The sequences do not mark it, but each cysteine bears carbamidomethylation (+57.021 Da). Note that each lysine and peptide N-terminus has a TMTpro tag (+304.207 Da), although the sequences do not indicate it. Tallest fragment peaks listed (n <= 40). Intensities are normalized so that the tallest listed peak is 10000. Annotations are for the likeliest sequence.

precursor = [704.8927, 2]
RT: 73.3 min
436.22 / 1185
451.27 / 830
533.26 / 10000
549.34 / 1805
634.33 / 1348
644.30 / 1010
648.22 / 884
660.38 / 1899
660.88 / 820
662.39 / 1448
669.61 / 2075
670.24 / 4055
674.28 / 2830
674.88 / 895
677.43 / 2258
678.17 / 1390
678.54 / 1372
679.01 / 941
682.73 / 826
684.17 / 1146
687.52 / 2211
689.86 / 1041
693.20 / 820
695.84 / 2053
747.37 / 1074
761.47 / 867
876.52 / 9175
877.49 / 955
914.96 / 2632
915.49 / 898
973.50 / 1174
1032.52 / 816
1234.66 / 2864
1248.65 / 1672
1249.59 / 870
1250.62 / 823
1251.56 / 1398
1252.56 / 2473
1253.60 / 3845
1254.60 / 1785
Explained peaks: {"b1": 436.22, "y5": 533.26, "b2": 549.34, "a3": 634.33, "b3-H2O": 644.30, "y6": 648.22, "b3": 662.39, "precursor-H2O 2+": 695.84, "y7": 747.37, "b4": 761.47, "b5": 876.52, "b5 iso1": 877.49, "b6-H2O": 915.49, "y9": 973.50, "b7": 1032.52, "b9": 1234.66}
First choice: MLIVDGVSDR
Assignment confidence: confident
Bonds covered: 7 of 9; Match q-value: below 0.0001; Protein's organism: Streptomyces formicae; Precursor neutral mass: 1407.771 Da; Residues whose order the peaks leave open: G6-V7, S8-D9

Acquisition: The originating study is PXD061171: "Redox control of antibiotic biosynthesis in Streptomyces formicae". The sample derives from Streptomyces formicae. The sample: material: whole-cell biomass; medium: SFM agar; time: 5 days growth. The digest was prepared with trypsin. Spectra were recorded on Orbitrap Eclipse using CID fragmentation. The fragment scans are low resolution (about ±0.5 m/z).